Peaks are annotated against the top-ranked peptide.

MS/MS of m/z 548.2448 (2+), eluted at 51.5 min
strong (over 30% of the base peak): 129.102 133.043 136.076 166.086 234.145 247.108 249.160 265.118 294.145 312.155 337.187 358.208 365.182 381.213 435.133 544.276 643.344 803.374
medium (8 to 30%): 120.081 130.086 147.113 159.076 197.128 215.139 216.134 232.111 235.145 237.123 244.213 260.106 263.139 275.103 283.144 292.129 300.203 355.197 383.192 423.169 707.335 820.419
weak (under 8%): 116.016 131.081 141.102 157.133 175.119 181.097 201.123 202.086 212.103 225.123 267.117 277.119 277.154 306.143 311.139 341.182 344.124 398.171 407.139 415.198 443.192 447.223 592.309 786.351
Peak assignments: 147.113 y1 +K, 234.145 y2 +S, 381.213 y3 +F, 544.276 y4 +Y, 643.344 y5 +V, 803.374 y6 +C(+57.02), 129.102 y1-H2O, 130.086 y1-NH3, 216.134 y2-H2O, 786.351 y6-NH3, 275.103 b2-H2O, 435.133 b3-H2O, 265.118 a2, 232.111 int C(+57.02)V-CO, 235.145 int VY-CO, 260.106 int C(+57.02)V, 263.139 int VY, 283.144 int YF-CO, 311.139 int YF, 398.171 int YFS, 423.169 int YC(+57.02)V, 120.081 immonium F, 133.043 immonium C(cam), 136.076 immonium Y
Candidate sequences:
- EYC(+57.02)VYFSK, probability 99%
Modified residues: carbamidomethylation on C3 | Elemental formula: C51H70N10O15S | Theoretical neutral mass: 1094.4743 Da | Precursor error: +0.7 ppm | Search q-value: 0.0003 | From protein: Eukaryotic translation elongation factor 1 gamma, putative (EHI_119540, C4M7Y2) | Protein positions: 43-50 | Species: Entamoeba histolytica | Observed mass: 1094.475 Da
Likely co-fragmented peptide: YIIDYAPNK (2+, m/z 548.79): 277.154 b2, 358.208 y3, 592.309 y5, 707.335 y6, 820.419 y7

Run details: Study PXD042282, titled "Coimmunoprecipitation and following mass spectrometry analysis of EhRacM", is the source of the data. The biological material was derived from Entamoeba histolytica HM-1:IMSS. Conditions of this sample: strain: HM-1:IMSS; material: trophozoites; genotype: empty vector (pEhEx-HA mock); treatment: DSP crosslinking; medium: BIS medium; extract: anti-HA co-immunoprecipitation eluate. Proteins were subjected to digestion with trypsin. The mass spectrometer was Orbitrap Fusion Lumos.